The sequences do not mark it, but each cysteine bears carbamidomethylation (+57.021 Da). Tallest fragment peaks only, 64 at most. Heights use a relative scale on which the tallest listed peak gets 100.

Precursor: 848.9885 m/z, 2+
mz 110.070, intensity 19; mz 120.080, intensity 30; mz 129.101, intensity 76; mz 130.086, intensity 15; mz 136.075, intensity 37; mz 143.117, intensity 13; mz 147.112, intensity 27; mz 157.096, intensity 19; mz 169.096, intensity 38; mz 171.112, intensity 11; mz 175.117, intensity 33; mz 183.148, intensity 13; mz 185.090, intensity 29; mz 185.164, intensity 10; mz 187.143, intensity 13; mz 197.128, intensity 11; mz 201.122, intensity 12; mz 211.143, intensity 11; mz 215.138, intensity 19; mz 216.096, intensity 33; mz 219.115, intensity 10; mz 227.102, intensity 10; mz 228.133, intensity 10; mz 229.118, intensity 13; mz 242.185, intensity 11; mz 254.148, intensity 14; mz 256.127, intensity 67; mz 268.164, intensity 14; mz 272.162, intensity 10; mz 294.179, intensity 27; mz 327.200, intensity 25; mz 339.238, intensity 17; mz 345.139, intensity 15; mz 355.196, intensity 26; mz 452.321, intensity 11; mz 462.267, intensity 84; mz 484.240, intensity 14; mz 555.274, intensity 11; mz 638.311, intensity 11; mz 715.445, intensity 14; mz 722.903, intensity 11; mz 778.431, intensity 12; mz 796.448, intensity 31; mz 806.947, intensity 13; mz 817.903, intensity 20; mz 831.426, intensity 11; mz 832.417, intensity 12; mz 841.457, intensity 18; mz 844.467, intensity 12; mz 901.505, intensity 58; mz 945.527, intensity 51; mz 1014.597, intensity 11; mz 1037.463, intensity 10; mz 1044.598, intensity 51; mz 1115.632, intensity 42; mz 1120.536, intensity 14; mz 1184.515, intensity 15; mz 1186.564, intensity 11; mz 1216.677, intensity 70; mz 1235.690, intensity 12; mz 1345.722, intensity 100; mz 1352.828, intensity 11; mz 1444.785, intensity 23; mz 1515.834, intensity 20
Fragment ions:
- 147.112: y1+ +K
- 294.179: y2+ +F
- 462.267: y4+ +PA
- 901.505: y9+
- 1014.597: y10+ +I
- 1352.828: y13+ +PIK
- 216.096: b2+ +TN
- 345.139: b3+ +E
- 555.274: b5+ +PI
- 796.448: b7+ +KI
- 1235.690: b12+
- 129.101: y1-H2O+
- 130.086: y1-NH3+
- 778.431: b7-H2O+
- 268.164: int(VPA)
- 339.238: int(PIK)
- 452.321: int(PIKI)
- 120.080: immonium F
Best hit: TNEPIKIPAATVPAFK (prob. 99%)
Mods: none
Theoretical neutral mass: 1695.9560 Da
Intensity explained: 32%
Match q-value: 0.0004
Residues the ladder does not order: T1-N2, P4-I5, P8-V12, P13-A14

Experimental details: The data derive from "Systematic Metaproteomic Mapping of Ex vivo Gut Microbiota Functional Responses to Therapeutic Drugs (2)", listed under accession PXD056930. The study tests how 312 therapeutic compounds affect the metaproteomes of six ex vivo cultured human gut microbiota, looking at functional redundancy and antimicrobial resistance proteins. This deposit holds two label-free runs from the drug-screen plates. Sample details: organism: human gut metagenome; material: feces (ex vivo cultured gut microbiota). Digest: trypsin. The mass spectrometer used was Orbitrap Exploris 480, with HCD as the fragmentation method.